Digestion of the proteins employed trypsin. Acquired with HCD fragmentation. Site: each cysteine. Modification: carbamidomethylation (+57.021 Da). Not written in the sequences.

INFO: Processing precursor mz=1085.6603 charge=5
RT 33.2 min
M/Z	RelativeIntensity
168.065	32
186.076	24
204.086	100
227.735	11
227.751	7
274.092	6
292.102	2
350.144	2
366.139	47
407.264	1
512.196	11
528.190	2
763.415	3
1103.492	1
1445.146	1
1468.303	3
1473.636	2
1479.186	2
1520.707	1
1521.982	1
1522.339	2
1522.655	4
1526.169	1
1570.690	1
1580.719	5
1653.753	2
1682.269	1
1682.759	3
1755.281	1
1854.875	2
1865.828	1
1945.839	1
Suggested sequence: not identified
Measured neutral mass: 5423.265 Da